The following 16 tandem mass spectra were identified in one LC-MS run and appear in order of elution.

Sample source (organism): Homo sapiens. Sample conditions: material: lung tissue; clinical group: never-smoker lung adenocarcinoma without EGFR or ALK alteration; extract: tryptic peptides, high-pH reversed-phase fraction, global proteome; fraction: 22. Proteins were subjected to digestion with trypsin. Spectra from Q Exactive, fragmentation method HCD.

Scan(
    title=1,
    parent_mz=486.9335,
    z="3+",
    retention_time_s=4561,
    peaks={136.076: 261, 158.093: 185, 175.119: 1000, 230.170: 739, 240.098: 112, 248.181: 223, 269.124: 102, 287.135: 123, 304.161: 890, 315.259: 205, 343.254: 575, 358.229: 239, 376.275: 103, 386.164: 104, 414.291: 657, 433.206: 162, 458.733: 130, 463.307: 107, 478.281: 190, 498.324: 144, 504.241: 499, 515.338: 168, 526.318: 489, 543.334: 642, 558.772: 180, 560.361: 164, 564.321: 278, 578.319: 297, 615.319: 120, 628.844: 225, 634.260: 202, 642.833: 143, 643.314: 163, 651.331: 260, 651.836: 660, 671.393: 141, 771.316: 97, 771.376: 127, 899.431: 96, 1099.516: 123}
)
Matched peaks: y(1) at 175.119, y(2) at 304.161, y(3) at 433.206, y(4) at 504.241, y(7)²⁺ at 458.733, y(9)²⁺ at 558.772, b(1) at 343.254, b(2) at 414.291, b(3) at 543.334, b(4) at 671.393, b(6)²⁺ at 478.281, b(8)²⁺ at 578.319, y(1)-NH3 at 158.093, y(2)-NH3 at 287.135, y(5)-NH3 at 643.314, y(6)-NH3 at 771.376, y(7)-NH3 at 899.431, y(9)-NH3 at 1099.516, a(1) at 315.259, a(3) at 515.338, internal EQQ at 386.164, tag ion at 230.170
Top hit: [+229.1629]-LAEQQRAEER (firm)

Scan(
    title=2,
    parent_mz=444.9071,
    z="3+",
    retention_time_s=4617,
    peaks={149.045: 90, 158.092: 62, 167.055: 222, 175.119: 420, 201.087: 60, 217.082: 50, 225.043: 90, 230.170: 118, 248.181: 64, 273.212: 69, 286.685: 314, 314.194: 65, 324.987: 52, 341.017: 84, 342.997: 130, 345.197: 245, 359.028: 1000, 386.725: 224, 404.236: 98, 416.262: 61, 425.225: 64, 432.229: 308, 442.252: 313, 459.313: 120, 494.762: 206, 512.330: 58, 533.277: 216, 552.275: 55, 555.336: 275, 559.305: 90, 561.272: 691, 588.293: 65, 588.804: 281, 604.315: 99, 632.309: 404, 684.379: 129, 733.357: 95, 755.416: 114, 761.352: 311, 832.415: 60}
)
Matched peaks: y(1) at 175.119, y(4)²⁺ at 286.685, y(6)²⁺ at 386.725, y(8)²⁺ at 494.762, b(1) at 345.197, b(2) at 432.229, b(3) at 561.272, b(4) at 632.309, b(5) at 761.352, y(1)-NH3 at 158.092, y(2)-NH3 at 314.194, y(3)-NH3 at 442.252, y(4)-NH3 at 555.336, y(5)-NH3 at 684.379, y(6)-NH3 at 755.416, a(2) at 404.236, a(3) at 533.277, a(4) at 604.315, a(5) at 733.357, internal EA at 201.087, internal SE at 217.082, tag ion at 230.170
Top hit: [+229.1629]-DSEAELQRR (firm)

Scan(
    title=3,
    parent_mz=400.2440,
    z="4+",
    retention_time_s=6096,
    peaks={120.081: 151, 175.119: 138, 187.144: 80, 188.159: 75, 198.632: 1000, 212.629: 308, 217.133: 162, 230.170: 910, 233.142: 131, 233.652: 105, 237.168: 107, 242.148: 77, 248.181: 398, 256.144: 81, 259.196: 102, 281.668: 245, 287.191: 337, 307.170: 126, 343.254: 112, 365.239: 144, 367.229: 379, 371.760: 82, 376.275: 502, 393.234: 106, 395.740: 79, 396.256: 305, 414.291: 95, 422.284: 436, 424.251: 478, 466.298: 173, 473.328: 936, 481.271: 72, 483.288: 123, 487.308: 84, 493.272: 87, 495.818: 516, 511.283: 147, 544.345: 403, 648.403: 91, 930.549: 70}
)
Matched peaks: y(1) at 376.275, y(2) at 473.328, y(2)²⁺ at 237.168, y(4)²⁺ at 371.760, y(5)²⁺ at 422.284, y(6)²⁺ at 495.818, y(7)²⁺ at 544.345, b(1) at 287.191, b(2) at 424.251, b(2)²⁺ at 212.629, b(3) at 511.283, b(3)²⁺ at 256.144, y(6)-NH3²⁺ at 487.308, b(3)-H2O at 493.272, a(1) at 259.196, a(2) at 396.256, a(3) at 483.288, p-H2O⁴⁺ at 395.740, imm. F at 120.081, tag ion at 230.170
Top hit: [+229.1629]-GHSPFTLRPK[+229.1629] (firm)

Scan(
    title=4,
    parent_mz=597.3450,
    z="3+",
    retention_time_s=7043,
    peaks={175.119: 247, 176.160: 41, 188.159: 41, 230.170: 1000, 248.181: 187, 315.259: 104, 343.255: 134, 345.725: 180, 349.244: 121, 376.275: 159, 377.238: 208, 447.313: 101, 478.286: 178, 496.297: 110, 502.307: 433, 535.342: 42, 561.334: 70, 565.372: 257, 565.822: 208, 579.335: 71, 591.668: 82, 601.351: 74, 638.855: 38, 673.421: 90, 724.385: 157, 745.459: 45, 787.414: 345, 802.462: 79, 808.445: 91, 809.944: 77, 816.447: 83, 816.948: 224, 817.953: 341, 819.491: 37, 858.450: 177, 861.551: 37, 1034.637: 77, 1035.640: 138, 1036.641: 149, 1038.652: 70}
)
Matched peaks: y(1) at 175.119, y(4)²⁺ at 345.725, y(5) at 819.491, y(7)²⁺ at 502.307, y(10)²⁺ at 638.855, y(12)²⁺ at 724.385, b(1) at 343.255, b(4) at 601.351, b(6) at 787.414, b(7) at 858.450, b(12)²⁺ at 808.445, y(4)-NH3 at 673.421, y(5)-NH3 at 802.462, a(1) at 315.259, p-NH3³⁺ at 591.668, tag ion at 230.170
Top hit: [+229.1629]-LGNSADALESAK[+229.1629]R (firm)

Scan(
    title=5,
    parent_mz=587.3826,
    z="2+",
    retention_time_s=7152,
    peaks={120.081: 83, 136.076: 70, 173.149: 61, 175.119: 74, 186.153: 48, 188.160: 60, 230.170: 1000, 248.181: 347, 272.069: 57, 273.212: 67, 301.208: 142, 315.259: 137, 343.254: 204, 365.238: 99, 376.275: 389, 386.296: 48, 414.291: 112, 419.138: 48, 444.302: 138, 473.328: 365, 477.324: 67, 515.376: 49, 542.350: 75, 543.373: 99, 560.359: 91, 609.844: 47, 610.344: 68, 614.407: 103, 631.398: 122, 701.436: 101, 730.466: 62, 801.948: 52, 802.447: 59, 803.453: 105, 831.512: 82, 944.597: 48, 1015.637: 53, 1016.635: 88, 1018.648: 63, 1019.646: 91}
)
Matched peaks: y(1) at 376.275, y(2) at 473.328, y(3) at 560.359, y(4) at 631.398, y(5) at 730.466, y(6) at 831.512, b(1) at 343.254, b(2) at 444.302, b(3) at 543.373, b(4) at 614.407, b(5) at 701.436, y(3)-H2O at 542.350, a(1) at 315.259, a(3) at 515.376, tag ion at 230.170
Top hit: [+229.1629]-LTVASPK[+229.1629] (firm)

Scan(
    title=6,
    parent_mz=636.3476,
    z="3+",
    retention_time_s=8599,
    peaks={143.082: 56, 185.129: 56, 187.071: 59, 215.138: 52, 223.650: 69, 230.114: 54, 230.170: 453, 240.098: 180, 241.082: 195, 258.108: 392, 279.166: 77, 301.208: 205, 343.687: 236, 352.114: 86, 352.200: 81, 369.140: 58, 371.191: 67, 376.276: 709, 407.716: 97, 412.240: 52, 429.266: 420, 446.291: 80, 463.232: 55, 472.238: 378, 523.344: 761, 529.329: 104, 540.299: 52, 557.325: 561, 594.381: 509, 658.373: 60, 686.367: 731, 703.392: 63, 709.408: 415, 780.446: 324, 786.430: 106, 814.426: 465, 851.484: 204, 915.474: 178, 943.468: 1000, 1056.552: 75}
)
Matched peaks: y(1) at 376.276, y(2) at 523.344, y(3) at 594.381, y(4) at 709.408, y(5) at 780.446, y(6) at 851.484, b(1) at 301.208, b(2) at 429.266, b(3) at 557.325, b(4) at 686.367, b(5) at 814.426, b(6) at 943.468, b(7) at 1056.552, b(2)-NH3 at 412.240, b(3)-NH3 at 540.299, a(3) at 529.329, a(4) at 658.373, a(5) at 786.430, a(6) at 915.474, internal AA at 143.082, internal LA at 185.129, internal AD at 187.071, internal QE-CO at 230.114, internal QE-H2O at 240.098, internal QE at 258.108, internal QEL at 371.191, tag ion at 230.170
Top hit: [+229.1629]-AQQEQELAADAFK[+229.1629] (firm)

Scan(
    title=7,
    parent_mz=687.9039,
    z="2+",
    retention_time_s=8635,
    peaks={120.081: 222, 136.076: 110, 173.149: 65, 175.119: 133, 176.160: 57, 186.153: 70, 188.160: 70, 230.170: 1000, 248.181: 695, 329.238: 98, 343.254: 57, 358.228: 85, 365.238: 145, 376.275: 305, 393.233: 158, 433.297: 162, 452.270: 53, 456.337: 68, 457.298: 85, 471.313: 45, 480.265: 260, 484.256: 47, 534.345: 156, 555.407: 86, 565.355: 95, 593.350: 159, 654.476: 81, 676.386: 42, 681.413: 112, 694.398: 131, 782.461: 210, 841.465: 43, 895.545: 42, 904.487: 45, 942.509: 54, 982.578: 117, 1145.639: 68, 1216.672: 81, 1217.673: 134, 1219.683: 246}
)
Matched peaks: y(1) at 376.275, y(2) at 433.297, y(3) at 534.345, y(4) at 681.413, y(5) at 782.461, y(6) at 895.545, y(7) at 982.578, b(1) at 393.233, b(2) at 480.265, b(3) at 593.350, b(4) at 694.398, b(5) at 841.465, b(6) at 942.509, b(4)-H2O at 676.386, a(1) at 365.238, a(2) at 452.270, a(3) at 565.355, imm. F at 120.081, imm. Y at 136.076, tag ion at 230.170
Top hit: [+229.1629]-YSITFTGK[+229.1629] (firm)

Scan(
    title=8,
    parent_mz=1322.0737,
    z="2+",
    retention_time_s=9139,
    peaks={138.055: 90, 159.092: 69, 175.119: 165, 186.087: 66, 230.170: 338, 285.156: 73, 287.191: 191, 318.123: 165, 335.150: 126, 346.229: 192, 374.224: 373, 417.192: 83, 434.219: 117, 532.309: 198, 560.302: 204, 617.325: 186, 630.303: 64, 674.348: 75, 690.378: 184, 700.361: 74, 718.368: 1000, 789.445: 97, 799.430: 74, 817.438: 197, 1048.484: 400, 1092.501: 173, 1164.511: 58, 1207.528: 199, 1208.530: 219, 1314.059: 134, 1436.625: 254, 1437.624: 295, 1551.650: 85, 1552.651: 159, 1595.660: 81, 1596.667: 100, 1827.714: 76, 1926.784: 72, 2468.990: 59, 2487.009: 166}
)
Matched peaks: y(1) at 175.119, y(2) at 335.150, y(3) at 434.219, y(9) at 1048.484, y(12) at 1436.625, y(13) at 1551.650, b(1) at 287.191, b(2) at 374.224, b(3) at 560.302, b(4) at 617.325, b(5) at 718.368, b(6) at 817.438, b(8) at 1092.501, b(9) at 1207.528, b(12) at 1595.660, y(2)-NH3 at 318.123, y(3)-NH3 at 417.192, y(5)-NH3 at 630.303, b(5)-H2O at 700.361, b(6)-H2O at 799.430, a(2) at 346.229, a(3) at 532.309, a(5) at 690.378, a(6) at 789.445, internal AN at 186.087, internal ANV at 285.156, imm. W at 159.092, tag ion at 230.170, b(9) isotope at 1208.530, y(12) isotope at 1437.624, y(13) isotope at 1552.651, b(12) isotope at 1596.667
Top hit: [+229.1629]-GSWGTVC[+57.0215]DDSWDTNDANVVC[+57.0215]R (firm)

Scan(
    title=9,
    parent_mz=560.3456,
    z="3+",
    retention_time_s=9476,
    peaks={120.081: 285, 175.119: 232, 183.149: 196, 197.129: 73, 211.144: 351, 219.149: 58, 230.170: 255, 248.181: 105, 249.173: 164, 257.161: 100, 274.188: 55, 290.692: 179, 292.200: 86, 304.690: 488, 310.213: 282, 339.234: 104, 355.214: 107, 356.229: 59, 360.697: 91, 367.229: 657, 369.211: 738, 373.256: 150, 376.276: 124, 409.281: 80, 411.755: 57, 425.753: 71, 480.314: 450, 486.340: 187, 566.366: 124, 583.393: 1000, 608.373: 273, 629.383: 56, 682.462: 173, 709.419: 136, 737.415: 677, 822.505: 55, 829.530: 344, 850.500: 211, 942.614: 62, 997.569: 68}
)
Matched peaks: y(1) at 175.119, y(2) at 274.188, y(3) at 373.256, y(4) at 486.340, y(5) at 583.393, y(5)²⁺ at 292.200, y(6) at 682.462, y(7) at 829.530, y(8) at 942.614, b(1) at 367.229, b(2) at 480.314, b(3) at 608.373, b(3)²⁺ at 304.690, b(4) at 737.415, b(4)²⁺ at 369.211, b(5) at 850.500, b(5)²⁺ at 425.753, b(6) at 997.569, y(2)-NH3 at 257.161, y(3)-NH3 at 356.229, y(5)-NH3 at 566.366, b(4)-NH3²⁺ at 360.697, a(1) at 339.234, a(4) at 709.419, a(5) at 822.505, internal PL-CO at 183.149, internal VP at 197.129, internal PL at 211.144, internal VPL at 310.213, internal VPLV at 409.281, imm. F at 120.081, tag ion at 230.170
Top hit: [+229.1629]-HLQEIFVPLVVR (firm)

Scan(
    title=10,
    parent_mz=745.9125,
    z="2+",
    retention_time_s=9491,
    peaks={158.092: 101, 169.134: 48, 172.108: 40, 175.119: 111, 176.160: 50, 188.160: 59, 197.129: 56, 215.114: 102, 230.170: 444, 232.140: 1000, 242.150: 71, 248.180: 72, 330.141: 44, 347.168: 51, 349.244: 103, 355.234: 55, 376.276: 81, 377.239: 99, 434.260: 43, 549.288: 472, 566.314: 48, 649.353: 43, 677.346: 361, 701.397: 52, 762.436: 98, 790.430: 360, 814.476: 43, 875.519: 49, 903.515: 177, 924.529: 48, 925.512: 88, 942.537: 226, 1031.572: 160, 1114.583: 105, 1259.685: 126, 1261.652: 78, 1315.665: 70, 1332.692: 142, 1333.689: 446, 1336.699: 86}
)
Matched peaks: y(1) at 175.119, y(2) at 232.140, y(3) at 347.168, y(6) at 701.397, y(7) at 814.476, y(8) at 942.537, y(10) at 1114.583, b(1) at 377.239, b(2) at 434.260, b(3) at 549.288, b(4) at 677.346, b(5) at 790.430, b(6) at 903.515, b(7) at 1031.572, b(9) at 1259.685, y(1)-NH3 at 158.092, y(2)-NH3 at 215.114, y(3)-NH3 at 330.141, y(8)-H2O at 924.529, y(8)-NH3 at 925.512, a(1) at 349.244, a(4) at 649.353, a(5) at 762.436, a(6) at 875.519, internal QL at 242.150, internal QLL at 355.234, tag ion at 230.170
Top hit: [+229.1629]-FGDQLLQIDGR (firm)

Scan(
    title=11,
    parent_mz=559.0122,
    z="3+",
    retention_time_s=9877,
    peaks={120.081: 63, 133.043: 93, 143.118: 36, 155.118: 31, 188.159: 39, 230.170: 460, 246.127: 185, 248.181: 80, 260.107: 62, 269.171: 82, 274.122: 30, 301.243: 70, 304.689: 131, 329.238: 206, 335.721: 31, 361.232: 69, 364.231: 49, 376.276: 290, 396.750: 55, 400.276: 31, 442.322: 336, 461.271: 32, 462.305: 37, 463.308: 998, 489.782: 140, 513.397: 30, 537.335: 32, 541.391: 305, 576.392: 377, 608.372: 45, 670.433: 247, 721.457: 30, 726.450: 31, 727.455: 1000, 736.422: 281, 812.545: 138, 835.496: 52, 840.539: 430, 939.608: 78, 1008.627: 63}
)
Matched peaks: y(1) at 376.276, y(2) at 463.308, y(3) at 576.392, y(4) at 736.422, y(5) at 835.496, b(1) at 329.238, b(2) at 442.322, b(3) at 541.391, b(4) at 670.433, b(5) at 727.455, b(6) at 840.539, b(7) at 939.608, a(1) at 301.243, a(3) at 513.397, a(6) at 812.545, internal C[+57.0215]I-CO at 246.127, internal VC[+57.0215] at 260.107, internal C[+57.0215]I at 274.122, imm. C(cam) at 133.043, tag ion at 230.170
Top hit: [+229.1629]-VLVEGIVC[+57.0215]ISK[+229.1629] (firm)

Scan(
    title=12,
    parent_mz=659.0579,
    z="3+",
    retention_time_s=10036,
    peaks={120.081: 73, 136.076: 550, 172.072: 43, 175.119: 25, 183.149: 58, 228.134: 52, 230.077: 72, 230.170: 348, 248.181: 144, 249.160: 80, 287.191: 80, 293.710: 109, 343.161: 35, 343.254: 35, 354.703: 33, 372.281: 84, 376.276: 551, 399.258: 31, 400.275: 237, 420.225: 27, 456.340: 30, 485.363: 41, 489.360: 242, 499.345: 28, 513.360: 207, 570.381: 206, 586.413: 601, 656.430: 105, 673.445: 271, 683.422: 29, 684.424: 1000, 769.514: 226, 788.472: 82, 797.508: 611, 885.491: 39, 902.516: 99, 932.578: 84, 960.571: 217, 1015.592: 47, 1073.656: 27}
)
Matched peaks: y(1) at 376.276, y(2) at 489.360, y(3) at 586.413, y(3)²⁺ at 293.710, y(4) at 673.445, y(5) at 788.472, y(6) at 902.516, y(7) at 1015.592, b(1) at 287.191, b(2) at 400.275, b(3) at 513.360, b(4) at 570.381, b(5) at 684.424, b(6) at 797.508, b(7) at 960.571, b(8) at 1073.656, y(6)-NH3 at 885.491, a(2) at 372.281, a(3) at 485.363, a(5) at 656.430, a(6) at 769.514, a(7) at 932.578, internal GN at 172.072, internal NL at 228.134, internal ND at 230.077, internal LND at 343.161, imm. Y at 136.076, tag ion at 230.170
Top hit: [+229.1629]-GLIGNLYLNDSPLK[+229.1629] (firm)

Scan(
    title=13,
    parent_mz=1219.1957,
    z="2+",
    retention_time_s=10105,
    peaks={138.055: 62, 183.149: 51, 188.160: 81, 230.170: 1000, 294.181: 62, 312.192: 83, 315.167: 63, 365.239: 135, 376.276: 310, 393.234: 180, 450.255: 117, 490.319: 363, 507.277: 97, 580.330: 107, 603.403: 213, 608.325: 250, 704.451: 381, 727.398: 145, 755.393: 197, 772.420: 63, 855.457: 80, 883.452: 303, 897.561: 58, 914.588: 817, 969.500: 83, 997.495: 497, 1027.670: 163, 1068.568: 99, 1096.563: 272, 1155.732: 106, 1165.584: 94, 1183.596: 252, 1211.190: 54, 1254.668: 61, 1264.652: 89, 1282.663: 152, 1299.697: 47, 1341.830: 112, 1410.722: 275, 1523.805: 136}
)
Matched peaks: y(1) at 376.276, y(2) at 490.319, y(3) at 603.403, y(4) at 704.451, y(6) at 914.588, y(7) at 1027.670, y(8) at 1155.732, y(10) at 1341.830, b(1) at 393.234, b(2) at 450.255, b(3) at 507.277, b(4) at 608.325, b(5) at 755.393, b(6) at 883.452, b(7) at 997.495, b(8) at 1096.563, b(9) at 1183.596, b(10) at 1282.663, b(11) at 1410.722, b(12) at 1523.805, y(6)-NH3 at 897.561, b(9)-H2O at 1165.584, b(10)-H2O at 1264.652, a(1) at 365.239, a(4) at 580.330, a(5) at 727.398, a(6) at 855.457, a(7) at 969.500, a(8) at 1068.568, a(10) at 1254.668, internal PIT-H2O at 294.181, internal PIT at 312.192, internal SVQ at 315.167, tag ion at 230.170
Top hit: [+229.1629]-YGGTFQNVSVQLPITLNK[+229.1629] (firm)

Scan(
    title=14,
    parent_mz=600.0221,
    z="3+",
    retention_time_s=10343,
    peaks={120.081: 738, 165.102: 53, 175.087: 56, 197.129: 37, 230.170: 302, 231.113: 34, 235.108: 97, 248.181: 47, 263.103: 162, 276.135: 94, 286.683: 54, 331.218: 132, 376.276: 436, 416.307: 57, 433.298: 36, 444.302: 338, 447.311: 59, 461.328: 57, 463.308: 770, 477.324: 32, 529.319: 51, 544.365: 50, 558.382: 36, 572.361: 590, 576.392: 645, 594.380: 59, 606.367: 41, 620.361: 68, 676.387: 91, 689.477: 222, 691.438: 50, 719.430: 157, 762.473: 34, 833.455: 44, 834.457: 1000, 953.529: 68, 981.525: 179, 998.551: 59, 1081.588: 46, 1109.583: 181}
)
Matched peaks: y(1) at 376.276, y(2) at 463.308, y(3) at 576.392, y(4) at 689.477, b(1) at 331.218, b(2) at 444.302, b(3) at 572.361, b(4) at 719.430, b(5) at 834.457, b(6) at 981.525, b(7) at 1109.583, y(3)-H2O at 558.382, a(2) at 416.307, a(3) at 544.365, a(4) at 691.438, a(6) at 953.529, a(7) at 1081.588, internal FD-CO at 235.108, internal FD at 263.103, internal QF at 276.135, imm. F at 120.081, tag ion at 230.170
Top hit: [+229.1629]-TIQFDFQILSK[+229.1629] (firm)

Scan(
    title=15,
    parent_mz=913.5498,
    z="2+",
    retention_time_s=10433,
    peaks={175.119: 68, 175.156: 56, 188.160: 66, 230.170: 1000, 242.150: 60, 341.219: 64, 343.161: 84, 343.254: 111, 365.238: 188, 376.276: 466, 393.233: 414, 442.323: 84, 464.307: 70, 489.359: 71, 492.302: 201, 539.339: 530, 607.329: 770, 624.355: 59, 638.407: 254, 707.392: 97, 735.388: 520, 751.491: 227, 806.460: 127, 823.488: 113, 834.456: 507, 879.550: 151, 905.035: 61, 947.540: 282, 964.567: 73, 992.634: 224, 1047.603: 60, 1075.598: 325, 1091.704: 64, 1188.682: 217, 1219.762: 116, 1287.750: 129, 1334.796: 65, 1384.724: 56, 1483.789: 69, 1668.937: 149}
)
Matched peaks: y(1) at 376.276, y(2) at 539.339, y(3) at 638.407, y(4) at 751.491, y(5) at 879.550, y(6) at 992.634, y(7) at 1091.704, y(8) at 1219.762, y(9) at 1334.796, b(1) at 393.233, b(2) at 492.302, b(3) at 607.329, b(4) at 735.388, b(5) at 834.456, b(6) at 947.540, b(7) at 1075.598, b(8) at 1188.682, b(9) at 1287.750, a(1) at 365.238, a(2) at 464.307, a(4) at 707.392, a(5) at 806.460, a(7) at 1047.603, p-NH3²⁺ at 905.035, internal LQ at 242.150, internal QVL at 341.219, internal VDQ at 343.161, tag ion at 230.170
Top hit: [+229.1629]-YVDQVLQLVYK[+229.1629] (good)

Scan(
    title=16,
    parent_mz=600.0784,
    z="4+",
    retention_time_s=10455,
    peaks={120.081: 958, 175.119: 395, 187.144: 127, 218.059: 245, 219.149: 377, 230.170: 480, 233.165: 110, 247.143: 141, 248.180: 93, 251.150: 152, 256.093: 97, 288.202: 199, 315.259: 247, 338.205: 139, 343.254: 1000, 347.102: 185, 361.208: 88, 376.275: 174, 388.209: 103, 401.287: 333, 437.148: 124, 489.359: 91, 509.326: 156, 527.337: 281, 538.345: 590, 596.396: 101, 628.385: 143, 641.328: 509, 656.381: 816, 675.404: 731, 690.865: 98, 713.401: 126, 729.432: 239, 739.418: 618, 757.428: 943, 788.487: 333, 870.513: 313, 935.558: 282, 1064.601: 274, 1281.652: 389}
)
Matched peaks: y(1) at 175.119, y(2) at 288.202, y(3) at 401.287, y(4) at 538.345, y(5) at 675.404, y(5)²⁺ at 338.205, y(6) at 788.487, y(7) at 935.558, y(8) at 1064.601, y(10) at 1281.652, y(10)²⁺ at 641.328, y(11)²⁺ at 690.865, b(1) at 343.254, b(3) at 527.337, b(4) at 656.381, b(5) at 757.428, b(6) at 870.513, b(3)-H2O at 509.326, b(5)-H2O at 739.418, a(1) at 315.259, a(4) at 628.385, a(5) at 729.432, internal GC[+57.0215] at 218.059, internal FV-CO at 219.149, internal FV at 247.143, internal LH at 251.150, internal GC[+57.0215]E at 347.102, internal LHH at 388.209, internal C[+57.0215]EF at 437.148, imm. F at 120.081, tag ion at 230.170
Top hit: [+229.1629]-LPSETIFVGC[+57.0215]EFLHHLLR (firm)